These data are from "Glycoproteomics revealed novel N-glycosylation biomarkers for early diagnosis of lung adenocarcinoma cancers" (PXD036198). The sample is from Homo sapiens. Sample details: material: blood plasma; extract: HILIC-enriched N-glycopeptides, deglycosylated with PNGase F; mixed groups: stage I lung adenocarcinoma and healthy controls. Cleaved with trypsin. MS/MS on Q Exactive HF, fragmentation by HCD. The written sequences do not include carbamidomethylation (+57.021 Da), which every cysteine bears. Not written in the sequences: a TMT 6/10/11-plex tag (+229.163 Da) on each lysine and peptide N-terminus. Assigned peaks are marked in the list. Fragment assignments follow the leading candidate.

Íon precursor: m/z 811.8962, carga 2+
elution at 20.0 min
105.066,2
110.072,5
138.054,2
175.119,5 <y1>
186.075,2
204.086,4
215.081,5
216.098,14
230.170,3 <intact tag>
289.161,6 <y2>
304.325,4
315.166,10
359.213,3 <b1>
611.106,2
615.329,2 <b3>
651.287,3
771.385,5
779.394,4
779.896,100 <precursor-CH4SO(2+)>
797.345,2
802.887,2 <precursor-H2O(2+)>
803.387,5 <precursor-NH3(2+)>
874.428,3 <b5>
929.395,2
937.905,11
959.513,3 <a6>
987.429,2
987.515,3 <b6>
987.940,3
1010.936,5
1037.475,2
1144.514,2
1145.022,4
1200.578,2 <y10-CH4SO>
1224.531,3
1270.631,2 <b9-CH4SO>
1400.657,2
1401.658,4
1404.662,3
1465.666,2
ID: EQQCVIM(ox)AENR - 0.90
Modified residues: oxidation on M7; Elemental formula: C62[13C]4H112N19[15N]O23S2; Calculated mass: 1621.7755 Da; Explained intensity: 57%; Bonds covered: 6 of 10; Precursor neutral mass: 1621.778 Da; Order taken from the database: C4-V5, M7-E9